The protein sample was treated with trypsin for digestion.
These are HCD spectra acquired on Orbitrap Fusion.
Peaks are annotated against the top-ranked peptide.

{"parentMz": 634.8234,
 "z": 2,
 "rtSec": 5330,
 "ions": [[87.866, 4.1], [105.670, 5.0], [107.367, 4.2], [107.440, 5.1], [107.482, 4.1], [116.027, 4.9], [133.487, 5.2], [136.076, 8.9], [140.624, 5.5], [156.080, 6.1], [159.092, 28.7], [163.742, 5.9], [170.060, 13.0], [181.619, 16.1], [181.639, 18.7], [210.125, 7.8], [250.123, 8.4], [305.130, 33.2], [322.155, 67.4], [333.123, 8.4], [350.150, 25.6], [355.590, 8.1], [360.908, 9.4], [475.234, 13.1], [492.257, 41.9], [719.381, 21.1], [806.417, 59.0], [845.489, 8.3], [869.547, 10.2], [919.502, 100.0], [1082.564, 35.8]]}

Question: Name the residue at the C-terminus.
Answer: Arginine (R)

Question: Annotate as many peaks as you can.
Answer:
ion	m/z
y4	492.257
y6 +NL	719.381
y7 +S	806.417
y8 +L	919.502
y9 +Y	1082.564
b2 +WY	350.150
y4-NH3	475.234
a2	322.155
immonium Y	136.076
immonium W	159.092

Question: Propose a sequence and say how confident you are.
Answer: WYLSNLPGYR
Match probability: 99%

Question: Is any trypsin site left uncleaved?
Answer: Count: 0.

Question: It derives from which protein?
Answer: Photosystem I reaction center subunit XI, chloroplastic (PSAL, Q9SUI4), residues 86 to 95.

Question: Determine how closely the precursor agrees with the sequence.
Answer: Since the calculated m/z is 634.8248, the error works out to -2.1 ppm.

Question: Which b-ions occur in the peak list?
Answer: b2.